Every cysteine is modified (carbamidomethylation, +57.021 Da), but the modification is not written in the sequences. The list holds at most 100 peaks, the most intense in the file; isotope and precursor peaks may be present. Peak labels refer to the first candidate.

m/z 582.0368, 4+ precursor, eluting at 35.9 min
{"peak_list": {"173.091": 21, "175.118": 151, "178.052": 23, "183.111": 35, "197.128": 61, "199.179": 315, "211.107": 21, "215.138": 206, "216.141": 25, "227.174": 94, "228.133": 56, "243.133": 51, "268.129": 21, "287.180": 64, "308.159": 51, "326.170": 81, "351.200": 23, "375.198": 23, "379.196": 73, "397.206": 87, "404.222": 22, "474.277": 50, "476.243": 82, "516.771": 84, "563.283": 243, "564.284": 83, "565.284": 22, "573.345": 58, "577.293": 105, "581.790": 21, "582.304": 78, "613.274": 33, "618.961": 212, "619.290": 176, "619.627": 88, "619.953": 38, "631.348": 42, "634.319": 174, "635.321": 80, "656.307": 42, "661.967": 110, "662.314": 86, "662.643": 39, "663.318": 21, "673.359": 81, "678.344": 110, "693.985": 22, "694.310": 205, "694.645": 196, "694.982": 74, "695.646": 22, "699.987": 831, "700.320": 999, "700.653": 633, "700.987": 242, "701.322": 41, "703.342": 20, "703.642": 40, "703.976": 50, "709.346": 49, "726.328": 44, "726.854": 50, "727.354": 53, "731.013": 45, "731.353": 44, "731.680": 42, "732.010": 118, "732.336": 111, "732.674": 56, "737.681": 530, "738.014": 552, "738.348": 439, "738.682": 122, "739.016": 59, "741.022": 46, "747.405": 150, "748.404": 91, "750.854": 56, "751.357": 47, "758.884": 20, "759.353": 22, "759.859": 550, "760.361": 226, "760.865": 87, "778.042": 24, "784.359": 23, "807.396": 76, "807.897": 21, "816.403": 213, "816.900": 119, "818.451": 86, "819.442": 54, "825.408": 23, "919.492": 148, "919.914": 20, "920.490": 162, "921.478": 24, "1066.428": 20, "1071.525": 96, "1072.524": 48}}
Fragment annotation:
* 700.32 = y16^3+ iso1
* 699.99 = y16^3+
* 700.65 = y16^3+ iso2
* 738.01 = y17^3+ iso1
* 737.68 = y17^3+
* 738.35 = y17^3+ iso2
* 199.18 = a2
* 700.99 = y16^3+ iso3
* 618.96 = y14^3+
* 619.29 = y14^3+ iso1
* 175.12 = y1
* 738.68 = y17^3+ iso3
* 661.97 = y15^3+
* 227.17 = b2
* 619.63 = y14^3+ iso2
* 516.77 = y8^2+
* 379.20 = b6^2+
* 287.18 = y4^2+
* 573.35 = y4
* 727.35 = y11^2+ iso1
* 726.85 = y11^2+
* 784.36 = y12^2+
Leading candidate: ILNEMRDQYEQMAEKNRR selected as M+1 [fairly confident, 90%]
Explained intensity: 50%
Bond coverage: 9 of 17
Order not fixed by the main ion series: M5-R6, Q8-E10, Q11-E14, K15-R17

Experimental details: In terms of species, the sample is from Homo sapiens. Enzyme used for proteolysis: trypsin. The method of fragmentation was HCD.